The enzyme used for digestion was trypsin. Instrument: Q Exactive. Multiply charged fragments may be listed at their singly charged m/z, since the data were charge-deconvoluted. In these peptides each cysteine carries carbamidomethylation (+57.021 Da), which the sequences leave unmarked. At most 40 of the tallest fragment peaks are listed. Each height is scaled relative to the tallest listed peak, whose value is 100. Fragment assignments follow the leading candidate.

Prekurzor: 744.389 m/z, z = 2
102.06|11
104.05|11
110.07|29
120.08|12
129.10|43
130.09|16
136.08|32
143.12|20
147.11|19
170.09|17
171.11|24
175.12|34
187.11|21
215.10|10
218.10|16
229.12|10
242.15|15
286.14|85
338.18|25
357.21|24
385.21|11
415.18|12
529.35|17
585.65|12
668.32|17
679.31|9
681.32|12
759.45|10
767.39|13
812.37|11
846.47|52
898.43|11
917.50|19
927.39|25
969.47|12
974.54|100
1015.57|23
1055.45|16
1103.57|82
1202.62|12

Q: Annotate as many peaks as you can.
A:
175.12: y1
529.35: y5
759.45: y7
846.47: y8
917.50: y9
974.54: y10
1103.57: y11
1202.62: y12
171.11: b2
286.14: b3
385.21: b4
812.37: b9-H2O
143.12: a2
357.21: a4
187.11: DV-CO internal
215.10: DV internal
229.12: VE internal
242.15: GLA internal
415.18: ADVE internal
102.06: immonium E

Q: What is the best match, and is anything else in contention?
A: VADVEGASTEGLALR - 99%